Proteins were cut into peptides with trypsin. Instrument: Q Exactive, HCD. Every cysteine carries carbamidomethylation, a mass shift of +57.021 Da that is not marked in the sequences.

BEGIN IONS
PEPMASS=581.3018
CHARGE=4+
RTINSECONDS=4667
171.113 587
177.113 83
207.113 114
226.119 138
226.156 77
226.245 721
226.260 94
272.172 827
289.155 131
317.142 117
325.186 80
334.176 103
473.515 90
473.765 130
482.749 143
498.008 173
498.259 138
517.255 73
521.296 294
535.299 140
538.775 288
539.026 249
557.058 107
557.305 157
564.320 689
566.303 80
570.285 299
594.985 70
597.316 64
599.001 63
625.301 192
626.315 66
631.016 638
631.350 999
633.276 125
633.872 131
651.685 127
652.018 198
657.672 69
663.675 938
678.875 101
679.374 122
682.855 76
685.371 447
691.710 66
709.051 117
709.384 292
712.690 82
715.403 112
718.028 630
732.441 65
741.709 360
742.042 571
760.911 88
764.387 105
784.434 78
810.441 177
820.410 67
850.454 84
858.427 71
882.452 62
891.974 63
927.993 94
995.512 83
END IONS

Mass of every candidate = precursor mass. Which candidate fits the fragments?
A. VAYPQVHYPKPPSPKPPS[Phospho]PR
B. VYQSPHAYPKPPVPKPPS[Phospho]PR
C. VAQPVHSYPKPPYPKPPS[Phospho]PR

A: VAYPQVHYPKPPSPKPPS[Phospho]PR. The number of matched b and y ions is 13 for A, 5 for B and 8 for C.

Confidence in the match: high
Peak assignments: 171.11 b2, 272.17 y2, 317.14 y5 2+, 325.19 int PQV, 334.18 b3, 498.01 y17 4+, 498.26 y17 4+ isotope, 521.30 y10-H3PO4 2+, 535.30 y5-H3PO4, 538.78 y18 4+, 539.03 y18 4+ isotope, 570.29 y10 2+, 633.28 y5, 633.87 y12-H3PO4 2+, 663.68 y17 3+, 682.86 y12 2+, 715.40 y13-H3PO4 2+, 718.03 y18 3+, 741.71 y19 3+, 742.04 y19 3+ isotope, 764.39 y13 2+, 858.43 y7, 882.45 y15 2+